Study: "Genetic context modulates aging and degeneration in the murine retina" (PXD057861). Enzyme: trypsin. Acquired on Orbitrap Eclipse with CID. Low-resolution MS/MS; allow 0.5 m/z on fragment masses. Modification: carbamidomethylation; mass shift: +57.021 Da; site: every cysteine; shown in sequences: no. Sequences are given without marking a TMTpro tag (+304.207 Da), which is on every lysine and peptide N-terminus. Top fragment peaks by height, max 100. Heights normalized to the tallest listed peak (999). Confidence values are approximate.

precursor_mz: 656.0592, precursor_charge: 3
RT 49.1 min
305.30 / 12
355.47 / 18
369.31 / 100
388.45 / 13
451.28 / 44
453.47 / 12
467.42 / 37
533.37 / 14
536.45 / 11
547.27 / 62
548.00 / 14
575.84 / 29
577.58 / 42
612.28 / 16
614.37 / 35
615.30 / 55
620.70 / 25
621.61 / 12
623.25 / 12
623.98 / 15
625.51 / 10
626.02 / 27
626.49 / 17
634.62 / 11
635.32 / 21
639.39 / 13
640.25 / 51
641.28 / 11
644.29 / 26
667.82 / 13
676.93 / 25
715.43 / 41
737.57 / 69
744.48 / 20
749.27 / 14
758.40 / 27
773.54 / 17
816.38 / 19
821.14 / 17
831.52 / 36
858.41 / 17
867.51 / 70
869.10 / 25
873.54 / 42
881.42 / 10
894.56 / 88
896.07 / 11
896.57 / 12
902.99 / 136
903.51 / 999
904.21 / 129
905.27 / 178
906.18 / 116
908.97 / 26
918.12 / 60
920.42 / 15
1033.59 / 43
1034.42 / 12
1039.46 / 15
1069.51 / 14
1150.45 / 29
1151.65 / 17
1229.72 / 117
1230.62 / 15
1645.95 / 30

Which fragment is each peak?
{"y8": 1229.72, "b1++": 369.31, "b1": 737.57, "b4++": 547.27, "y8++": 615.30, "y1": 451.28, "y6": 1033.59, "y5": 873.54, "y3": 715.43, "b3++": 467.42, "y2": 614.37, "b5++": 575.84, "b8++": 758.40, "b7++": 676.93, "y8 isotope": 1230.62, "y6 isotope": 1034.42}

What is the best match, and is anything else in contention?
1) KPVCGTTYK [99%]

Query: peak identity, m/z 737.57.
The peak at m/z 737.57 is assigned to b1, which represents the first residue (K), charge 1+.

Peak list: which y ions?
y1, y2, y3, y5, y6 and y8.